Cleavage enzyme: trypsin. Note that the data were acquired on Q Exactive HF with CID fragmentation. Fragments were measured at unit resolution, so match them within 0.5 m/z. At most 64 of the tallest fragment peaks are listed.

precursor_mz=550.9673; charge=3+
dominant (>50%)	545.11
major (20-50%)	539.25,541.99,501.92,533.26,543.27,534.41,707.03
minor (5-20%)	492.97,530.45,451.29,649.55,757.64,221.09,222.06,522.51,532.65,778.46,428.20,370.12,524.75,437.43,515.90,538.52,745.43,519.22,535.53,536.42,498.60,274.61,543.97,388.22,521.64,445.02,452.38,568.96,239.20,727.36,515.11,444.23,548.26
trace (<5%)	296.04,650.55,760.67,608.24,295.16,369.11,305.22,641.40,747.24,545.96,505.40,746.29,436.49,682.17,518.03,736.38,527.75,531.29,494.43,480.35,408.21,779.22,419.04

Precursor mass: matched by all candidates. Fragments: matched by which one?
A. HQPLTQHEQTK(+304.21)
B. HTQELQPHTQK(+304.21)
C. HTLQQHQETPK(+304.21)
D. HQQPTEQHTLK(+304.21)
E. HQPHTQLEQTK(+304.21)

C, namely HTLQQHQETPK(+304.21).

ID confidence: 0.99
Identified fragments: 545.11 precursor-18^3+ | 501.92 b8^2+ | 543.27 b9-18^2+ | 707.03 y9^2+ | 492.97 b8-18^2+ | 530.45 y2-18 | 451.29 y1 | 649.55 y3 | 757.64 y10^2+ | 221.09 b2-18 | 522.51 y6^2+ | 778.46 y4 | 437.43 b7^2+ | 745.43 b6 | 452.38 y1 isotope | 239.20 b2 | 548.26 y2 | 608.24 b5 | 746.29 b6 isotope | 531.29 y2-18 isotope | 480.35 b4